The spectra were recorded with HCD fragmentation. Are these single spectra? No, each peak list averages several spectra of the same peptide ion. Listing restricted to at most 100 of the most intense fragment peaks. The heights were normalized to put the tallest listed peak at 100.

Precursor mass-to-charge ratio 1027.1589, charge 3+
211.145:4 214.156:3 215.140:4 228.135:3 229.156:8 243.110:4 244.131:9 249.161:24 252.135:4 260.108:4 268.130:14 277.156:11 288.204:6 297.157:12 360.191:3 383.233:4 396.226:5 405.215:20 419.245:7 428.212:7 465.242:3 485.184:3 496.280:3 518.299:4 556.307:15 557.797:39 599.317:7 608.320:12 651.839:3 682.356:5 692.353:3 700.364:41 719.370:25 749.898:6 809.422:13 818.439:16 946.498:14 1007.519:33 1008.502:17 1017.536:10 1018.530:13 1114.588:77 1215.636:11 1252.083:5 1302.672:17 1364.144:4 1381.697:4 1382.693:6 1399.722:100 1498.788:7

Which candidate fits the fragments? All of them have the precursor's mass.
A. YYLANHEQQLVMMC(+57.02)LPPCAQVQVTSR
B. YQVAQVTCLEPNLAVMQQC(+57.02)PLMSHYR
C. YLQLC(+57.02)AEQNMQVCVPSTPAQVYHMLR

C
Count of matched b and y ions: 0 for A, 0 for B and 21 for C.

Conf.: 0.99
Matched peaks:
- y2 +LR, 288.204
- y3 +M, 419.245
- y4 +H, 556.307
- y5 +Y, 719.370
- y5²⁺, 360.191
- y6 +V, 818.439
- y7 +Q, 946.498
- y8 +A, 1017.536
- y9 +P, 1114.588
- y9²⁺, 557.797
- y10 +T, 1215.636
- y10²⁺, 608.320
- y11 +S, 1302.672
- y11²⁺, 651.839
- y12 +P, 1399.722
- y12²⁺, 700.364
- y13 +V, 1498.788
- y13²⁺, 749.898
- b2 +YL, 277.156
- b3 +Q, 405.215
- b4 +L, 518.299
- y7-NH3²⁺, 465.242
- y10-H2O²⁺, 599.317
- y12-NH3, 1382.693
- a2, 249.161
- QV internal, 228.135
- QN internal, 243.110
- MQ internal, 260.108
- PAQ internal, 297.157
- PAQV internal, 396.226